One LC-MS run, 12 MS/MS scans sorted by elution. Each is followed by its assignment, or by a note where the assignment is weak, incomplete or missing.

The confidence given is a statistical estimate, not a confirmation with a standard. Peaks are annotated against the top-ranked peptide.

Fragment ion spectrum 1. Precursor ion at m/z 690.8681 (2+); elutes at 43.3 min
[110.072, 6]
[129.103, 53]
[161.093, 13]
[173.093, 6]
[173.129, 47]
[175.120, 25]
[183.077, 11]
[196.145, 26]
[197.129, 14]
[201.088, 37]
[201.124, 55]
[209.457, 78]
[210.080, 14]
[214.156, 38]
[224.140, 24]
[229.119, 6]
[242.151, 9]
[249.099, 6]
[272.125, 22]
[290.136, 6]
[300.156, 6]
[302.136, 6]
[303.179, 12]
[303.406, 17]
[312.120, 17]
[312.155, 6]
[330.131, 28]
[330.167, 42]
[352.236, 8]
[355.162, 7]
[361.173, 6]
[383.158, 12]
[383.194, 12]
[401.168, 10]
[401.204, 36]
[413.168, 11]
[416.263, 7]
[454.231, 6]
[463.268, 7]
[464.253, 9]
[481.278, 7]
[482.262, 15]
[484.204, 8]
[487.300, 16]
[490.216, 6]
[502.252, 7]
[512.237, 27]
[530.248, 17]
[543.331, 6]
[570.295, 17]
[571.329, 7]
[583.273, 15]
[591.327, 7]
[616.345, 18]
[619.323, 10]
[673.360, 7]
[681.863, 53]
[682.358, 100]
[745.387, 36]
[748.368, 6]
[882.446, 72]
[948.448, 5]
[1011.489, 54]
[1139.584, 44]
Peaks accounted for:
110.072  immonium H
173.093  internal EA-CO
175.120  y1
183.077  internal EA-H2O
201.088  internal EA
214.156  a2
224.140  b2-H2O
242.151  b2
303.179  y2
312.120  internal EEA-H2O
330.131  internal EEA
352.236  b3-H2O
416.263  y3
481.278  b4-H2O
482.262  b4-NH3
487.300  y4
570.295  y9++
616.345  y5
619.323  b5-NH3
681.863  parent-H2O++
682.358  parent-NH3++
745.387  y6
748.368  b6-NH3
882.446  y7
948.448  b8-NH3
1011.489  y8
1139.584  y9
Suggested sequence: QIKEHEEAIQR
Reliability: firm, 99%
Precursor mass error: +4.3 ppm | Explained intensity: 51% | From protein: ATP synthase F1 subunit epsilon (BcDNA:RE33866, Q0E8X8) | Species: Drosophila melanogaster | Residues the ladder does not order: Q1-I2

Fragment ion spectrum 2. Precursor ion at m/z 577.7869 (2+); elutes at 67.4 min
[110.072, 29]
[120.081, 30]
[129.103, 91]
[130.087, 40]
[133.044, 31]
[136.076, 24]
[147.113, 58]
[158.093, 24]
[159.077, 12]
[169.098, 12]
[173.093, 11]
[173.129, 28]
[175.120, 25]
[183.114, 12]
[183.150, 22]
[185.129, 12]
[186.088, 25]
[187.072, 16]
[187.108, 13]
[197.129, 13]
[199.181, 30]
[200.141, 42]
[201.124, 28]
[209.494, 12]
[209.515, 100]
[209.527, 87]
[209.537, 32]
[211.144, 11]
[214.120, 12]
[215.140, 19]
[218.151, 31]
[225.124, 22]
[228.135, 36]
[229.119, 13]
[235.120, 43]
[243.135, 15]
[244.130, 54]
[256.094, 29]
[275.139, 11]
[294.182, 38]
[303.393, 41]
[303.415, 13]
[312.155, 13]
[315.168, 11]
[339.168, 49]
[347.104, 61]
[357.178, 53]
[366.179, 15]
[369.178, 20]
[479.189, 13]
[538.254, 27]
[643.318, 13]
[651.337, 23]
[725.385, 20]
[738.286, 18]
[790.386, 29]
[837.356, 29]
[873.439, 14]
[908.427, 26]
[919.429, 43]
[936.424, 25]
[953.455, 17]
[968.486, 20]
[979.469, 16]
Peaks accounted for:
136.076  immonium Y
158.093  y1-NH3
173.129  a2
175.120  y1
183.114  b2-H2O
201.124  b2
538.254  b5
790.386  y8
936.424  y9-NH3
953.455  y9
979.469  b10
Suggested sequence: TVYSSGMPVGR picked at isotope +1
Reliability: speculative, 30%

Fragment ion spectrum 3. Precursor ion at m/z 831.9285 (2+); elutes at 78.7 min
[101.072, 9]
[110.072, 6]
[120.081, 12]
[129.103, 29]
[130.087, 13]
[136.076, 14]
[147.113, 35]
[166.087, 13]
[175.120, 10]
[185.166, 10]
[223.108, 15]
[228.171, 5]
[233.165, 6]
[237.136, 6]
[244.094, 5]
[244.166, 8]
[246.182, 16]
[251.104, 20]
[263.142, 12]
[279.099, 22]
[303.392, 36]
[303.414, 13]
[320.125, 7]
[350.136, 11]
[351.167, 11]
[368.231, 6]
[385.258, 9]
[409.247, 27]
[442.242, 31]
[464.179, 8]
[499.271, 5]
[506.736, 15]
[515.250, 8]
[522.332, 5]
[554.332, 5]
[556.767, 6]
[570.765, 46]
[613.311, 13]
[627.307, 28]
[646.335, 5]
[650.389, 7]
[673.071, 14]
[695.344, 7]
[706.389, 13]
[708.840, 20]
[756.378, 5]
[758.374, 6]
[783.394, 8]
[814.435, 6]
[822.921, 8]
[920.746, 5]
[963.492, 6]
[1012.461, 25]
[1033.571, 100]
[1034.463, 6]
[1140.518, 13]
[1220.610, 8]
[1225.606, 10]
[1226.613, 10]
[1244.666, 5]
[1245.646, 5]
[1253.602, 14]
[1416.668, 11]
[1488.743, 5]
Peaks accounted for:
101.072  immonium Q
110.072  immonium H
120.081  immonium F
129.103  y1-H2O
130.087  y1-NH3
136.076  immonium Y
147.113  y1
228.171  y2-H2O
244.094  internal DQ
246.182  y2
263.142  internal YV
320.125  internal GDF
409.247  y3
442.242  b4
506.736  b9++
522.332  y4
570.765  b10++
627.307  b11++
646.335  b6
650.389  y5
708.840  b12++
758.374  b13++
783.394  b7
822.921  parent-NH3++
1012.461  b9
1140.518  b10
1220.610  y10
1225.606  a11
1226.613  a11 isotope
1253.602  b11
1416.668  b12
Suggested sequence: RLGDFGHNDQIYVK picked at isotope +1
Reliability: firm, 99%
Explained intensity: 53% | From protein: Nitrilase and fragile histidine triad fusion protein NitFhit (NitFhit, O76464) | Species: Drosophila melanogaster | Residues the ladder does not order: R1-D4, F5-G6, N8-D9

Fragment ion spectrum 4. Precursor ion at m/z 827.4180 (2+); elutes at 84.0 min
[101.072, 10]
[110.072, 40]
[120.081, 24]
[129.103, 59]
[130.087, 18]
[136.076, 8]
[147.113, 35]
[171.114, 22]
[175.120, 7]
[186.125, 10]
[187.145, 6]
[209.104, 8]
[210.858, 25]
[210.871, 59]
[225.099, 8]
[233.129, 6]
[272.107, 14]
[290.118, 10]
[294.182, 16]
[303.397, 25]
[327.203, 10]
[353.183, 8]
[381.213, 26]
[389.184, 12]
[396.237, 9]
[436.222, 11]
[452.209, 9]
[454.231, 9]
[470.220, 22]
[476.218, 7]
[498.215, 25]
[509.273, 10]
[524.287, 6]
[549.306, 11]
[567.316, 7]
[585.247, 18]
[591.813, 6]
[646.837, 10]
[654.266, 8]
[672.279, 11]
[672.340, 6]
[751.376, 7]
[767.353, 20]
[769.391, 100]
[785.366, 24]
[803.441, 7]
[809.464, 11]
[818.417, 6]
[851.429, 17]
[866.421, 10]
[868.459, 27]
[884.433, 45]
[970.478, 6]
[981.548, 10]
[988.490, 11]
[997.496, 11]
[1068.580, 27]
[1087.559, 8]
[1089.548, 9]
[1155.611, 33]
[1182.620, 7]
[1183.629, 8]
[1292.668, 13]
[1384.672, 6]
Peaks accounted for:
101.072  immonium Q
110.072  immonium H
120.081  immonium F
129.103  y1-H2O
130.087  y1-NH3
136.076  immonium Y
147.113  y1
209.104  internal AH
225.099  internal HS
272.107  b3-H2O
290.118  b3
294.182  y2
381.213  y3
389.184  internal PYQ
470.220  a5
476.218  internal PYQS
498.215  b5
509.273  y4
585.247  b6
646.837  y11++
654.266  b7-H2O
672.279  b7
672.340  y5
751.376  y6-H2O
767.353  b8-H2O
769.391  y6
785.366  b8
851.429  y7-NH3
866.421  b9-H2O
868.459  y7
884.433  b9
981.548  y8
1068.580  y9
1155.611  y10
1292.668  y11
Suggested sequence: MGTAHSSIVPYQSFK picked at isotope +1
Reliability: firm, 99%
Explained intensity: 69% | From protein: LP04613p (Dmel\CG10877, Q9VDL4) | Species: Drosophila melanogaster | Residues the ladder does not order: M1-T3

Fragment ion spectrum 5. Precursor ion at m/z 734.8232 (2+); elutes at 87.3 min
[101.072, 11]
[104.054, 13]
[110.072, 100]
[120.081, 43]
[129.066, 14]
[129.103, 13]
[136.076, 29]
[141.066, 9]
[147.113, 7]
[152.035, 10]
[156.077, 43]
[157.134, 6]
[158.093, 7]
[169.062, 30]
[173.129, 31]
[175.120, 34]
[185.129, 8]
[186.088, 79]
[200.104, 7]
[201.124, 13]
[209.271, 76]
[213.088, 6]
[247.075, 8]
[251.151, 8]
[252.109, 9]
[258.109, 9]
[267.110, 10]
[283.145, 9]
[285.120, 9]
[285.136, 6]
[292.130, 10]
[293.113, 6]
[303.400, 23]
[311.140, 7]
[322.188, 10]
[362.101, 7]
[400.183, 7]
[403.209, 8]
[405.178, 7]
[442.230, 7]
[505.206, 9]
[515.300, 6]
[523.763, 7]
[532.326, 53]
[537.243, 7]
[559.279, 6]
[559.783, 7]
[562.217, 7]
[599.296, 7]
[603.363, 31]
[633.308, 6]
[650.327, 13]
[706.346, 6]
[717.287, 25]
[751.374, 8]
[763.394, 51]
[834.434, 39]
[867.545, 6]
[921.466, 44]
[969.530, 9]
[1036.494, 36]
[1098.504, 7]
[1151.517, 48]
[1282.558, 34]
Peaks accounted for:
101.072  immonium Q
104.054  immonium M
120.081  immonium F
158.093  a2
169.062  b2-NH3
175.120  y1
186.088  b2
247.075  internal MD
322.188  y2
362.101  internal MDD
515.300  y4-NH3
532.326  y4
603.363  y5
763.394  y6
834.434  y7
921.466  y8
1036.494  y9
1151.517  y10
1282.558  y11
Suggested sequence: GQMDDSAC(+57.02)APIFR picked at isotope +1
Reliability: firm, 99%
Explained intensity: 48% | From protein: TP53-regulated inhibitor of apoptosis 1 (Triap1, A1ZAX2) | Species: Drosophila melanogaster | Residues the ladder does not order: G1-Q2, P10-I11

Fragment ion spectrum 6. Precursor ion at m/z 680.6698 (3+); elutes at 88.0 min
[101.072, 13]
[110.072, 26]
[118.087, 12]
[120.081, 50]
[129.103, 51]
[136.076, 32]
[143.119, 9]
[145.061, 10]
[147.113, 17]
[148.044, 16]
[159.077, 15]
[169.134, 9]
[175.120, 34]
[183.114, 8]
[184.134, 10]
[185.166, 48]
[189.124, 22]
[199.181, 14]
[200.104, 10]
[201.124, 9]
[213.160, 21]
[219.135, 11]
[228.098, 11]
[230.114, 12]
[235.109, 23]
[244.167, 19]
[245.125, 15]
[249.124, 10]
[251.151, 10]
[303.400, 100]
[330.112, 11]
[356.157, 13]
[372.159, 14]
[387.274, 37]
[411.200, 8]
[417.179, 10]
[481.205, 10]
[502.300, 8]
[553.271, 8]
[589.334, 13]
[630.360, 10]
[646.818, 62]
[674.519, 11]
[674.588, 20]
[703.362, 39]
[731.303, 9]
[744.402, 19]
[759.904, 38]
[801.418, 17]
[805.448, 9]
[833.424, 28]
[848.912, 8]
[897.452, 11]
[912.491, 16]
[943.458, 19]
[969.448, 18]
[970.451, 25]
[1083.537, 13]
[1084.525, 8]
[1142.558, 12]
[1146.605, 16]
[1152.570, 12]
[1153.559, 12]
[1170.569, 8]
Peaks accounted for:
101.072  immonium Q
136.076  immonium Y
145.061  b2
175.120  y1
228.098  b3-H2O
356.157  b4-H2O
387.274  y3
502.300  y4
589.334  y5
646.818  y11++
703.362  y12++
759.904  y13++
801.418  y14-CH4SO++
833.424  y14++
897.452  y15++
Suggested sequence: SGTQM(+15.99)ILPYRGDDSDVIR picked at isotope +1
Reliability: firm, 99%
Explained intensity: 30% | Residues the ladder does not order: S1-G2, P8-D13, V16-I17

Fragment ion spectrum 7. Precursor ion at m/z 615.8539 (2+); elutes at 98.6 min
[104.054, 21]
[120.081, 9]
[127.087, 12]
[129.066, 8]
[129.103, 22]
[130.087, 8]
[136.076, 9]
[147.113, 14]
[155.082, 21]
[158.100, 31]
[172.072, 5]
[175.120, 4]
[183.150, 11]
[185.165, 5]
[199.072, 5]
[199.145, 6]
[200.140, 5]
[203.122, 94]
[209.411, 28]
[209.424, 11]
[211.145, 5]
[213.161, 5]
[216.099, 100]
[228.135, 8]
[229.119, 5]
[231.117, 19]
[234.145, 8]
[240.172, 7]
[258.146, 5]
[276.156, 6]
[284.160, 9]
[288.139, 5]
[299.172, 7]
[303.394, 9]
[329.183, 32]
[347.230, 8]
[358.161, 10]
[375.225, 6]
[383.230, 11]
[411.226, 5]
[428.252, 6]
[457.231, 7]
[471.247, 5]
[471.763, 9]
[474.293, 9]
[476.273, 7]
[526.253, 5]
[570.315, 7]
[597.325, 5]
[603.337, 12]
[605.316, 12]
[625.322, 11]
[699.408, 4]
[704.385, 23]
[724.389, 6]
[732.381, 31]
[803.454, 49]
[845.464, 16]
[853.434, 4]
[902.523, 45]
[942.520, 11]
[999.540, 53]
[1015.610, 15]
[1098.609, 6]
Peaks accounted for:
129.103  y1-H2O
130.087  y1-NH3
147.113  y1
199.072  b2-NH3
216.099  b2
234.145  y2
329.183  b3
347.230  y3
358.161  internal VEE
411.226  b4-NH3
428.252  b4
457.231  internal VVEE
471.247  internal VEEL
476.273  y4
605.316  y5
704.385  y6
803.454  y7
902.523  y8
1015.610  y9
Suggested sequence: TNIVVVEELSK
Reliability: firm, 99%
Precursor mass error: +5.3 ppm | Explained intensity: 39% | Residues the ladder does not order: T1-N2

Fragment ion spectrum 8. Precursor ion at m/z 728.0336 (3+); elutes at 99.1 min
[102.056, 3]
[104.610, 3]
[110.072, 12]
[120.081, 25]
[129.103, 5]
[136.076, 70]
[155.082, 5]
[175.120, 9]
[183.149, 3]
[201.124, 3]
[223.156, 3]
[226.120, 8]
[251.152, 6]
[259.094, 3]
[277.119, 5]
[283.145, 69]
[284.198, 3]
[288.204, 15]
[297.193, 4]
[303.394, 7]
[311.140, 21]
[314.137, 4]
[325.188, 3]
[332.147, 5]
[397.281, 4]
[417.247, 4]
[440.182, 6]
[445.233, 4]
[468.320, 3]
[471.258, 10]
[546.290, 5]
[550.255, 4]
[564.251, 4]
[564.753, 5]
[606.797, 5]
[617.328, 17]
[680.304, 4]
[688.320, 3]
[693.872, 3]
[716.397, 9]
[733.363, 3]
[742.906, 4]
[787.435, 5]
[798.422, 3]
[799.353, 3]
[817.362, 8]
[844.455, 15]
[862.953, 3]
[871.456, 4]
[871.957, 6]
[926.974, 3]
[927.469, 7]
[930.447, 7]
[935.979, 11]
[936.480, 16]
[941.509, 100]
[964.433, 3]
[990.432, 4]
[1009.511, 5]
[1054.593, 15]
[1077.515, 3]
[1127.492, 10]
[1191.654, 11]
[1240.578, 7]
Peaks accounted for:
102.056  immonium E
110.072  immonium H
120.081  immonium F
136.076  immonium Y
155.082  internal PG
175.120  y1
223.156  internal HL-CO
226.120  internal PGA
251.152  internal HL
259.094  internal EE
277.119  internal FE
283.145  a2
288.204  y2
311.140  b2
325.188  internal PGAV
332.147  internal GHH
417.247  y3
440.182  b3
445.233  internal GHHL
471.258  y9++
546.290  y4
564.251  b9++
564.753  b9++ isotope
617.328  y5
716.397  y6
742.906  y14++
787.435  y7
798.422  y15-NH3++
844.455  y8
871.456  y16++
871.957  y16++ isotope
926.974  y17-H2O++
927.469  y17-NH3++
935.979  y17++
936.480  y17++ isotope
941.509  y9
990.432  b8
1009.511  y18++
1054.593  y10
1127.492  b9
1191.654  y11
1240.578  b10
Suggested sequence: YFEEQVGHHLPGAVAEELR picked at isotope +1
Reliability: firm, 99%
Explained intensity: 86% | From protein: Phosphoenolpyruvate carboxykinase [GTP] (Pepck2, Q7JXB5) | Species: Drosophila melanogaster | Residues the ladder does not order: E4-Q5, V6-H8

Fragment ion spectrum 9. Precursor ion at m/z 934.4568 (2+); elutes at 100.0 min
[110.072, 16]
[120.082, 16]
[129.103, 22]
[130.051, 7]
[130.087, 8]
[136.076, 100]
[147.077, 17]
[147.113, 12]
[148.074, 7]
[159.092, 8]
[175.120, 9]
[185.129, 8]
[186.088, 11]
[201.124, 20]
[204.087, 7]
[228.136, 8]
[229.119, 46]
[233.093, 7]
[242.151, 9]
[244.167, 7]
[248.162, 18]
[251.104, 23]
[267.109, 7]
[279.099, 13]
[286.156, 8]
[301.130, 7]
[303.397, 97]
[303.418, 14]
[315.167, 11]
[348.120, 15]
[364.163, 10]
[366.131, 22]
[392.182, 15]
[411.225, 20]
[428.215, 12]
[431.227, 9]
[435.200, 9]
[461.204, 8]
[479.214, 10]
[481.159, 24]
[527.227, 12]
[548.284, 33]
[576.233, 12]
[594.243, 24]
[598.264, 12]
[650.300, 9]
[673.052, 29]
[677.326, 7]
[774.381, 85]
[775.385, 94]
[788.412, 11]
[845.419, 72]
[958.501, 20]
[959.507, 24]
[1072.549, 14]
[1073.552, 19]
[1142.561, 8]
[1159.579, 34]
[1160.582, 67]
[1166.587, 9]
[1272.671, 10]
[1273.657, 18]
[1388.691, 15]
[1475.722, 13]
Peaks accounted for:
110.072  immonium H
129.103  y1-H2O
130.087  y1-NH3
136.076  immonium Y
147.113  y1
185.129  internal IA
201.124  a2
228.136  internal NI
229.119  b2
233.093  internal YS-H2O
248.162  y2
251.104  internal YS
267.109  internal EH
279.099  internal DY
301.130  internal HY
315.167  internal LSN
348.120  internal DYS-H2O
364.163  internal PEH
366.131  internal DYS
392.182  b3
411.225  y3
435.200  internal APEH
461.204  b4-H2O
479.214  b4
481.159  internal DYSD
527.227  internal PEHY
548.284  y4
576.233  b5-H2O
594.243  b5
677.326  y5
774.381  y6
775.385  y6 isotope
845.419  y7
958.501  y8
959.507  y8 isotope
1072.549  y9
1073.552  y9 isotope
1142.561  y10-NH3
1159.579  y10
1160.582  y10 isotope
1272.671  y11
Suggested sequence: IDYSDLSNIAPEHYTK picked at isotope +2
Reliability: firm, 99%
Explained intensity: 74% | Residues the ladder does not order: I1-D2

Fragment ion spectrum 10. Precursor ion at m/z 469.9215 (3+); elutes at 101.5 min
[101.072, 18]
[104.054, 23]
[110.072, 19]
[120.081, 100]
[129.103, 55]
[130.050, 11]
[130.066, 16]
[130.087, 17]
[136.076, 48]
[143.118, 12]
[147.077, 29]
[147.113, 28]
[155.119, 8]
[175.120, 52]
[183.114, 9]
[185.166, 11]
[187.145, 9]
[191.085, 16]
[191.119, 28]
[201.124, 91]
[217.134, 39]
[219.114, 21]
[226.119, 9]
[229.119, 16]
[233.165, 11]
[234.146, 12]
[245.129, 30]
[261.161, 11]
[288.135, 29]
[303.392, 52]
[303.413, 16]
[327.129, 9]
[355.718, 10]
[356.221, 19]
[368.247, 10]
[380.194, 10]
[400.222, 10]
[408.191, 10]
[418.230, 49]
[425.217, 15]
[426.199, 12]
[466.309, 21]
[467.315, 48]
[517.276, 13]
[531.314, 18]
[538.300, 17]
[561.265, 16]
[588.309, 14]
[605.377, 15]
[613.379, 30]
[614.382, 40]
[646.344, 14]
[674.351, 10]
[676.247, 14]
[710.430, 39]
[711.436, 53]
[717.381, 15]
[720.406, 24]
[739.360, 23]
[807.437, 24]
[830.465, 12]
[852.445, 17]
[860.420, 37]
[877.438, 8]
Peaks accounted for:
101.072  a1
129.103  y1-H2O
130.087  y1-NH3
147.113  y1
234.146  y2
327.129  b4-NH3
400.222  y4-H2O
418.230  y4
425.217  b5-H2O
426.199  b5-NH3
531.314  y5
538.300  b6-H2O
739.360  y7
852.445  y8
860.420  b9-NH3
877.438  b9
Suggested sequence: QGASVILADLPSSK, carrying a sodium ion in place of a proton (+21.982 Da) at an undetermined site
Reliability: tentative, 40%

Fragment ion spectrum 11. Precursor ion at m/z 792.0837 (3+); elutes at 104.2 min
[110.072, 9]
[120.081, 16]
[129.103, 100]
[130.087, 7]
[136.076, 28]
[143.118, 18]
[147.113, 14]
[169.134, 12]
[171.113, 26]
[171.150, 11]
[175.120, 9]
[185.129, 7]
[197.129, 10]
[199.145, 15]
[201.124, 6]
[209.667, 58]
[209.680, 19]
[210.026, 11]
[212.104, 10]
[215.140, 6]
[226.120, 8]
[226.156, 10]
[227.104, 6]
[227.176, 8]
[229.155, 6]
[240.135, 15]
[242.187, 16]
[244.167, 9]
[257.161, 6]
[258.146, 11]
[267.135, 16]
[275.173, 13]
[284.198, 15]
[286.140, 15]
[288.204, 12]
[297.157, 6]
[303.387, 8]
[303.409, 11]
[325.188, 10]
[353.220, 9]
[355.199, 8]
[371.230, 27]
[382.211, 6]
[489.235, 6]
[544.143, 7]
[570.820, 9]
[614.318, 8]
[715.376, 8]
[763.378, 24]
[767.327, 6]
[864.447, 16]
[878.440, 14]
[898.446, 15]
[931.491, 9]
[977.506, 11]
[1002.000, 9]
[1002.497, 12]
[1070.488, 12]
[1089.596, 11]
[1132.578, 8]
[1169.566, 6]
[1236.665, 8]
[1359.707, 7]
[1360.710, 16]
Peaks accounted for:
120.081  immonium F
129.103  y1-H2O
130.087  y1-NH3
136.076  immonium Y
147.113  y1
242.187  b2
257.161  y2-H2O
258.146  y2-NH3
275.173  y2
353.220  b3-H2O
355.199  internal KEP
371.230  b3
489.235  internal EPVY
767.327  internal PVYEYD
864.447  y7
1002.000  y16++
1002.497  y16++ isotope
1089.596  y9
1236.665  y10
Suggested sequence: IKEPVYEYDFPKPYLTDQK picked at isotope +1
Reliability: good, 90%
Explained intensity: 37% | From protein: Large ribosomal subunit protein mL38 (mRpL38, Q9VY48) | Species: Drosophila melanogaster | Residues the ladder does not order: I1-K2, P4-D9, P11-K12, P13-D17

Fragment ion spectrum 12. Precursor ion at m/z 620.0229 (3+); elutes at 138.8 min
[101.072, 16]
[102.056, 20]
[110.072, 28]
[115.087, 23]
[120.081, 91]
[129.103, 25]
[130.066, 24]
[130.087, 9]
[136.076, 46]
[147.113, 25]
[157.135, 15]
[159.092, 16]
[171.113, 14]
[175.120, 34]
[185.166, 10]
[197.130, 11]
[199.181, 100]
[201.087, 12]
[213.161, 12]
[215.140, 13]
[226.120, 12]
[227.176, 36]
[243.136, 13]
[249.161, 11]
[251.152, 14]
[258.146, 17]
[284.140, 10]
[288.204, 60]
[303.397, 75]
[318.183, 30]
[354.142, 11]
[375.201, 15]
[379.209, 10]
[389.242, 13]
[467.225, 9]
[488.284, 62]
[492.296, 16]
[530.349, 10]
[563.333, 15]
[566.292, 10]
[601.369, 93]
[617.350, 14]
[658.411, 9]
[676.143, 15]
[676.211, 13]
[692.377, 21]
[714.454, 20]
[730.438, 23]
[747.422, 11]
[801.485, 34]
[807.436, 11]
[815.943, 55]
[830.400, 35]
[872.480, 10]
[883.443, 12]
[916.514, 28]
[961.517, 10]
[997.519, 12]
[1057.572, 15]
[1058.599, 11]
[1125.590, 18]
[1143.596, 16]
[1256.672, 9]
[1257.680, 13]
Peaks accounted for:
101.072  immonium Q
102.056  immonium E
120.081  immonium F
159.092  immonium W
175.120  y1
199.181  a2
201.087  internal AE
215.140  internal EL-CO
227.176  b2
243.136  internal EL
284.140  internal PW
288.204  y2
488.284  y4
530.349  b4
601.369  y5
714.454  y6
801.485  y7
807.436  y13-NH3++
815.943  y13++
872.480  y14++
916.514  y8
1125.590  b9-H2O
1143.596  b9
1256.672  b10
1257.680  b10 isotope
Suggested sequence: LLFRPWQDSLLAELR picked at isotope +1
Reliability: firm, 99%
Explained intensity: 53% | From protein: EG:BACN32G11.4 protein (Dmel\CG14787, Q9W591) | Species: Drosophila melanogaster | Residues the ladder does not order: F3-R4, P5-Q7, A12-E13

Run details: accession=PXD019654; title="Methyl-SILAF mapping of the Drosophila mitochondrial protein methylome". Derived from Drosophila melanogaster. Cleavage enzyme: trypsin. These are HCD spectra.